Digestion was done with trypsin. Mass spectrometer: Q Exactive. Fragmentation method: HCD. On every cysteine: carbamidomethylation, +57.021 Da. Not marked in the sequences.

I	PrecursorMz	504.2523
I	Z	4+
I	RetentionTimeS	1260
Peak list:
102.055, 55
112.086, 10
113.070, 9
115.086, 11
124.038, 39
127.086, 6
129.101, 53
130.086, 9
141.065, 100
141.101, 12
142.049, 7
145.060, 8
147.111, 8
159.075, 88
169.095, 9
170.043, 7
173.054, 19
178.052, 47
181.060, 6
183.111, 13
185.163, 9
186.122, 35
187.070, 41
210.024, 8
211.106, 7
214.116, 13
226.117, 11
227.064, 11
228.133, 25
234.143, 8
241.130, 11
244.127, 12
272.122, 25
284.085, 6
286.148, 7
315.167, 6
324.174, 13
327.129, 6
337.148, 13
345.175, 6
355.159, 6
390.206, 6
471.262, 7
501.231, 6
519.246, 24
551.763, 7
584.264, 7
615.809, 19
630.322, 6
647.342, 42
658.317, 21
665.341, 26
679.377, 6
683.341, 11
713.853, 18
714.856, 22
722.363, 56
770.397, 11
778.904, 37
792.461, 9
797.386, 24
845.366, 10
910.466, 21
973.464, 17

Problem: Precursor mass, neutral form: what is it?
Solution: The neutral mass is 2012.980 Da, from (m/z − 1.00728) × 4.

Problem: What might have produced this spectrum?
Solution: GEDGVLNVTRPNDERQSK [99%]

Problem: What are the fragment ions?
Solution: a2+ (159.075); y12++ (722.363); immonium E (102.055); y1-H2O+ (129.101); y5+ (647.342); b2+ (187.070); y13++ (778.904); y11++ (665.341); int DGV (272.122); y10++ (615.809); y12-NH3++ (713.853); y8+ (973.464); y5++ (324.174); y13-NH3++ (770.397); immonium R-NH3 (112.086); y1-NH3+ (130.086); y2+ (234.143); y1+ (147.111); int NVTR (471.262); int PND (327.129); b3-H2O+ (284.085); y5-H2O++ (315.167); y3-NH3+ (345.175)

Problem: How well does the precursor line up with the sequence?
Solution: Error -3.7 ppm vs. calculated m/z 504.2542.